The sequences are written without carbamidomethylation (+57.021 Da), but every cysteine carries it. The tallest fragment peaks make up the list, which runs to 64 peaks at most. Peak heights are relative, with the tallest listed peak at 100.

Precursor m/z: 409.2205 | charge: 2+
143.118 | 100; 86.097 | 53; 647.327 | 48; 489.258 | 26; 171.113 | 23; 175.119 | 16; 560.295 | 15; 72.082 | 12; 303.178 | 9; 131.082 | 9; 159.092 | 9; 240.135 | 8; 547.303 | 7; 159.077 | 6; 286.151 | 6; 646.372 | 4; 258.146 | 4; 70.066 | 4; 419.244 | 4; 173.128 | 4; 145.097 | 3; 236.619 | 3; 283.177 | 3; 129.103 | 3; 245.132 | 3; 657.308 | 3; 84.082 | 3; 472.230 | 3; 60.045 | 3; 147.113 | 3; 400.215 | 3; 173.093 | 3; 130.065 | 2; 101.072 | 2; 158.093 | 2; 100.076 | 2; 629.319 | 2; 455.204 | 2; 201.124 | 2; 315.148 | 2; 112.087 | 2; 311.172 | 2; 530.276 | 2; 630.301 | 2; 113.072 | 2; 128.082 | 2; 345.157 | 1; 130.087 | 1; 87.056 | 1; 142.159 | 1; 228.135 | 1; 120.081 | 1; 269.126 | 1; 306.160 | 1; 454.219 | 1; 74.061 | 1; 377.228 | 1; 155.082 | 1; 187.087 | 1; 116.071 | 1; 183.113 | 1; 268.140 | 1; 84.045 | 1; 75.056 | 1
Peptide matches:
1) GLSAWQR: 0.99
Mods: none
Theoretical neutral mass: 816.4242 Da
Precursor error: +2.7 ppm
Intensity explained: 81%
Backbone bonds with an ion: 5 of 6
Source protein: Butyryl-CoA:acetate CoA-transferase (ANACAC_01149, B0MC58)
Species: Anaerostipes caccae
Order not shown by the fragments: G1-L2
Fragment ions:
143.118 | 100 (a2); 86.097 | 53 (Imm-L/I); 647.327 | 48 (y5); 489.258 | 26 (y3); 171.113 | 23 (b2); 175.119 | 16 (y1); 560.295 | 15 (y4); 72.082 | 12 (unassigned); 303.178 | 9 (y2); 131.082 | 9 (internal SA-CO); 159.092 | 9 (Imm-W); 240.135 | 8 (b3-H2O); 547.303 | 7 (unassigned); 159.077 | 6 (internal SA); 286.151 | 6 (y2-NH3); 646.372 | 4 (unassigned); 258.146 | 4 (b3); 70.066 | 4 (unassigned); 419.244 | 4 (unassigned); 173.128 | 4 (internal LS-CO); 145.097 | 3 (unassigned); 236.619 | 3 (unassigned); 283.177 | 3 (unassigned); 129.103 | 3 (unassigned); 245.132 | 3 (unassigned); 657.308 | 3 (unassigned); 84.082 | 3 (unassigned); 472.230 | 3 (y3-NH3); 60.045 | 3 (Imm-S); 147.113 | 3 (unassigned); 400.215 | 3 (prec-H2O++); 173.093 | 3 (unassigned); 130.065 | 2 (unassigned); 101.072 | 2 (Imm-Q); 158.093 | 2 (y1-NH3); 100.076 | 2 (unassigned); 629.319 | 2 (y5-H2O); 455.204 | 2 (unassigned); 201.124 | 2 (internal LS); 315.148 | 2 (internal WQ); 112.087 | 2 (Imm-R-NH3); 311.172 | 2 (b4-H2O); 530.276 | 2 (unassigned); 630.301 | 2 (y5-NH3); 113.072 | 2 (unassigned); 128.082 | 2 (unassigned); 345.157 | 1 (internal SAW); 130.087 | 1 (unassigned); 87.056 | 1 (unassigned); 142.159 | 1 (unassigned); 228.135 | 1 (unassigned); 120.081 | 1 (unassigned); 269.126 | 1 (unassigned); 306.160 | 1 (unassigned); 454.219 | 1 (unassigned); 74.061 | 1 (unassigned); 377.228 | 1 (unassigned); 155.082 | 1 (unassigned); 187.087 | 1 (unassigned); 116.071 | 1 (unassigned); 183.113 | 1 (internal LS-H2O); 268.140 | 1 (unassigned); 84.045 | 1 (Imm-Q-NH3); 75.056 | 1 (unassigned)

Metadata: The study covers Anaerostipes caccae and Pseudoramibacter alactolyticus. The digestion used trypsin. The instrument was Q Exactive, and the fragmentation method was HCD.